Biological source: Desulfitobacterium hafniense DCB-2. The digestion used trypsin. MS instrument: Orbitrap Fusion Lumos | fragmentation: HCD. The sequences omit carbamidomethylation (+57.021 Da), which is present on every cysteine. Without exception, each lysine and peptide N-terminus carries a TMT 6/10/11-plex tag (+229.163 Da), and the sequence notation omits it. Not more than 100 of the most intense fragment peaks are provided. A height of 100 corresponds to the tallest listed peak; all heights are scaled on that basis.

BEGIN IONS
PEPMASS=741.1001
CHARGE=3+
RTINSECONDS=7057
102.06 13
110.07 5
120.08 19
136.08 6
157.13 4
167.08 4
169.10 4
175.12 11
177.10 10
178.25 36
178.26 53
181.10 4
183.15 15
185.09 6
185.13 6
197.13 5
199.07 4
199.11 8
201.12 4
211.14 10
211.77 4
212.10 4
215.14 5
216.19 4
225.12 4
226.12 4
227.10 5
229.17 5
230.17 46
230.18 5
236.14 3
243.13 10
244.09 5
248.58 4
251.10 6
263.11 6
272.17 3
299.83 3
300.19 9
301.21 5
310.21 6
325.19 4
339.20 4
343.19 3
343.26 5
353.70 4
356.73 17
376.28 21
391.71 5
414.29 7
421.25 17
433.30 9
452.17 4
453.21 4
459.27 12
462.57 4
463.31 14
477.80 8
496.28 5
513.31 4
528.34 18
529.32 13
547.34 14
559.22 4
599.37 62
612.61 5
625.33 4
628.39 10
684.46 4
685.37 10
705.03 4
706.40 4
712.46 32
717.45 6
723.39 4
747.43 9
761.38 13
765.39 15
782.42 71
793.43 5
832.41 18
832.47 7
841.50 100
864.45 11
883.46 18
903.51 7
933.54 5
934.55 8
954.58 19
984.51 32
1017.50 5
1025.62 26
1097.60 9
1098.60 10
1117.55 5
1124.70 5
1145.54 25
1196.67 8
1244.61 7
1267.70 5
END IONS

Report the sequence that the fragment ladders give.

Taking the precursor at m/z 741.1001 with its charge of 3+, we get a neutral mass of 2220.278 Da.

y series, read from the C-terminus, beginning at water plus a proton (19.018):
y1 175.12: +156.10 = R
y(n) 459.27: +284.15 = a gap consistent with Q + R
y(n) 685.37: +226.10 = a gap consistent with E + P
y(n) 782.42: +97.05 = P
y(n) 883.46: +101.04 = T
y(n) 984.51: +101.05 = T
y(n) 1097.60: +113.09 = L/I
y(n) 1196.67: +99.07 = V
y(n) 1267.70: +71.03 = A
Step from the last y ion to MH+: 953.59 = an open gap

b ions read from the N-terminal end; the starting point is a proton (1.007):
b1 301.21: +300.20 = A with the terminal +229.16
b2 414.29: +113.08 = L/I
b3 528.34: +114.05 = N
b4 599.37: +71.03 = A
b5 712.46: +113.09 = L/I
b6 841.50: +129.04 = E
b7 954.58: +113.08 = L/I
b8 1025.62: +71.04 = A
b9 1124.70: +99.08 = V

Partial sequence: ALNALELAVLTTP[gap 226.10][gap 284.15]R. L = Leu or Ile.

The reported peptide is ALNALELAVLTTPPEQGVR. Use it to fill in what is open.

226.10: PE, 226.095 by calculation
284.15: QGV, 284.148 by calculation
Its calculated mass is 2220.268 Da, and the precursor gives 2220.278.

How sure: near certain, 99%
Fragment matches: 102.06 = immonium E | 157.13 = internal AL-CO | 175.12 = y1 | 181.10 = internal TP-H2O | 185.13 = internal AL | 197.13 = internal LT-H2O | 199.11 = internal TP | 215.14 = internal LT | 225.12 = internal LE-H2O | 227.10 = internal PE | 230.17 = intact tag | 243.13 = internal LE | 301.21 = b1 | 343.19 = y6 2+ | 391.71 = y7 2+ | 414.29 = b2 | 459.27 = y4 | 528.34 = b3 | 599.37 = b4 | 684.46 = a5 | 685.37 = y6 | 712.46 = b5 | 765.39 = y7-NH3 | 782.42 = y7 | 841.50 = b6 | 883.46 = y8 | 954.58 = b7 | 984.51 = y9 | 1025.62 = b8 | 1097.60 = y10 | 1098.60 = y10 M+1 | 1124.70 = b9 | 1196.67 = y11 | 1267.70 = y12